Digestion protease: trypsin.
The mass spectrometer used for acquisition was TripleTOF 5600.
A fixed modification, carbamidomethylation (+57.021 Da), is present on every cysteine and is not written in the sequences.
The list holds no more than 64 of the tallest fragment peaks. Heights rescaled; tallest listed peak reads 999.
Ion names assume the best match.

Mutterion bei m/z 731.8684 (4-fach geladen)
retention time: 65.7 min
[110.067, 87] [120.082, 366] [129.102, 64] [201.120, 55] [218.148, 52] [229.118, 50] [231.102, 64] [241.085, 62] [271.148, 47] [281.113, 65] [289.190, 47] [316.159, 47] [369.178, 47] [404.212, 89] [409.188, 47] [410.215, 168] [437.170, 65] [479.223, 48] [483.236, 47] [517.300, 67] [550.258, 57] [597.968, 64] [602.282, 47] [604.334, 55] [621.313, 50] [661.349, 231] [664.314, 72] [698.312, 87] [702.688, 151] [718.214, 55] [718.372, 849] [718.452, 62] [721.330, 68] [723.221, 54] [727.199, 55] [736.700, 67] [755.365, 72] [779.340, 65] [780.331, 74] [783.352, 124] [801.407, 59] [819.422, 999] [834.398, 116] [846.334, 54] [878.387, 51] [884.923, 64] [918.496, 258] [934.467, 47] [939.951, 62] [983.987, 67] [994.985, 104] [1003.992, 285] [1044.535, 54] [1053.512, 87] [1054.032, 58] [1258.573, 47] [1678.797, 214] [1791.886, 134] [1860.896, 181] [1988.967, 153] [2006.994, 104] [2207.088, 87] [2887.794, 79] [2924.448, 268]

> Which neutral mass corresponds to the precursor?
Take the m/z, subtract 1.00728, multiply what remains by 4, and you get 2923.444 Da.

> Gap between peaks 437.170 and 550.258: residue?
The gap comes to 113.088. The residue that fits is leucine or isoleucine (L/I), residue mass 113.084.

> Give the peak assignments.
y9 = 819.422, y8 = 718.372, b18²⁺ = 1003.992, precursor = 2924.448, y10 = 918.496, y7 = 661.349, b15 = 1678.797, b17-H2O = 1860.896, y9²⁺ = 410.215, b18-H2O = 1988.967, b19³⁺ = 702.688, b16 = 1791.886, b14²⁺ = 783.352, b18-H2O²⁺ = 994.985, b18 = 2006.994, y4 = 404.212, b19²⁺ = 1053.512, b12²⁺ = 698.312, b20 = 2207.088, b6 = 664.314, b21³⁺ = 755.365, y5 = 517.300, b4 = 437.170, b7 = 779.340, y1-H2O = 129.102, b16³⁺ = 597.968, b17²⁺ = 939.951, y9-H2O = 801.407, b5 = 550.258, y6 = 604.334, y2-NH3 = 201.120, b19-H2O²⁺ = 1044.535, y2 = 218.148, b8 = 878.387, internal VE = 229.118, y3 = 289.190

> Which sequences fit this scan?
{"SPDHLNDVENHHLGILSQVTGGSLDAAK": "99%"}

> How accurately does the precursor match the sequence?
Taking 731.8679 as the calculated m/z, the error equals +0.7 ppm.

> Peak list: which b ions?
b4, b5, b6, b7, b8, b12, b14, b15, b16, b17, b18, b19, b20 and b21.

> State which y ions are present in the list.
y2, y3, y4, y5, y6, y7, y8, y9 and y10.